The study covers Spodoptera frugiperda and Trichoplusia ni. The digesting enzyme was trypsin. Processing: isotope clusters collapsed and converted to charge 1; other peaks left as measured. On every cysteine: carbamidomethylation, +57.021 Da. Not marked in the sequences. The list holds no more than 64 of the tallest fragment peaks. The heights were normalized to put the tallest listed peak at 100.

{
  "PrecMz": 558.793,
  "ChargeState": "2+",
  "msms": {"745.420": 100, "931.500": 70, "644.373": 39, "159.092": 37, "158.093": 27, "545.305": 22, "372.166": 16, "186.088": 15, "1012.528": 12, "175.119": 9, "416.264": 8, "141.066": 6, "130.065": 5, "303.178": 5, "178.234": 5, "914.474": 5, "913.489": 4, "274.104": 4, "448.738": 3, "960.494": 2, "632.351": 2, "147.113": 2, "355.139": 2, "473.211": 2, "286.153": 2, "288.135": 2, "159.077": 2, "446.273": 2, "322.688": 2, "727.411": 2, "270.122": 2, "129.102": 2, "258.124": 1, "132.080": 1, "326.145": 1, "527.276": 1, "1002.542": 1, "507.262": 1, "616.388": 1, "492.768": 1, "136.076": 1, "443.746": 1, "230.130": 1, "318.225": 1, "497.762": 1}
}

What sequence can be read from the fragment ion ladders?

At charge 2+, a precursor m/z of 558.793 gives a neutral mass of 1115.571 Da.

Here is the y series, read from the C-terminus and starting from water plus a proton (19.018):
y1 175.119: +156.101 = R
y2 303.178: +128.059 = Q
y3 416.264: +113.086 = L/I
y4 545.305: +129.041 = E
y5 644.373: +99.068 = V
y6 745.420: +101.047 = T
y7 931.500: +186.080 = W
y8 1002.542: +71.042 = A
Remaining mass between the last y ion and MH+: 114.04 = N

b ladder, read from the N-terminal end, beginning with a proton (1.007):
b2 186.088: +185.081 = possibly A + N, or G + Q
b3 372.166: +186.078 = W
b4 473.211: +101.045 = T

We match the spectrum to NAWTVEIQR, calculated mass 1115.572 Da. The steps do not tell L from I, so the letters chosen there are not shown by the ladders.

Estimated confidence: confident, 99%
Peak labels: 175.119 is y1, 303.178 is y2, 416.264 is y3, 545.305 is y4, 644.373 is y5, 322.688 is y5++, 745.420 is y6, 931.500 is y7, 1002.542 is y8, 186.088 is b2, 372.166 is b3, 473.211 is b4, 286.153 is y2-NH3, 727.411 is y6-H2O, 913.489 is y7-H2O, 914.474 is y7-NH3, 492.768 is y8-H2O++, 355.139 is b3-NH3, 158.093 is a2, 230.130 is int AW-CO, 258.124 is int AW, 270.122 is int WT-H2O, 288.135 is int WT, 159.092 is Imm-W